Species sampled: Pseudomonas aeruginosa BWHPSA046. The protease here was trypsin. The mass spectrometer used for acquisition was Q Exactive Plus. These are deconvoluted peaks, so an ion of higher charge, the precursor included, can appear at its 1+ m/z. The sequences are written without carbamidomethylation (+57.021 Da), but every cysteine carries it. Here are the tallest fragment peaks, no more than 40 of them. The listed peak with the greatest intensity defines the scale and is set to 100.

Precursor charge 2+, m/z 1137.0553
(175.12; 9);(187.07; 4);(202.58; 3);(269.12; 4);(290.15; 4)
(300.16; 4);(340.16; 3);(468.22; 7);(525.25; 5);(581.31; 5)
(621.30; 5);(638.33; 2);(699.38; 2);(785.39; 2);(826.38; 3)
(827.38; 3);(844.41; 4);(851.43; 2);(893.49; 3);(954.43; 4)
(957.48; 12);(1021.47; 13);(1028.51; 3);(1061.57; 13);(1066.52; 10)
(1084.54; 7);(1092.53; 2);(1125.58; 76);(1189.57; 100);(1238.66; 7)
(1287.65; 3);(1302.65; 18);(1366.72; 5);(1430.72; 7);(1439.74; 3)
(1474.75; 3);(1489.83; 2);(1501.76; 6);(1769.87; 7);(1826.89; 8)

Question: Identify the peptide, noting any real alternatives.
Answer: GELFGPGNAQLPAPNM[+15.9949]LM[+15.9949]IDR
Conf.: 99%
Alternatives: none close

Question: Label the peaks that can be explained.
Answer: y1 = 175.12, b2 = 187.07, int. PGN = 269.12, y2 = 290.15, b3 = 300.16, int. PGNA = 340.16, int. PGNAQ = 468.22, int. PGNAQL = 581.31, b9-NH3 = 826.38, b10-NH3 = 954.43, y8-CH4SO = 957.48, y8 = 1021.47, y9-CH4SO = 1028.51, b11-H2O = 1066.52, b11 = 1084.54, y9 = 1092.53, y10-CH4SO = 1125.58, y10 = 1189.57, y11-CH4SO = 1238.66, y11 = 1302.65, y12-CH4SO = 1366.72, y12 = 1430.72, y13 = 1501.76, y16 = 1769.87, y17 = 1826.89

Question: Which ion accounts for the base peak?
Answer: Identity of m/z 1189.57: y10 - the last 10 residues (PAPNMLMIDR), charge 1+.

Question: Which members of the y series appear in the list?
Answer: y1, y2, y8, y9, y10, y11, y12, y13, y16 and y17.

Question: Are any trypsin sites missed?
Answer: No missed sites.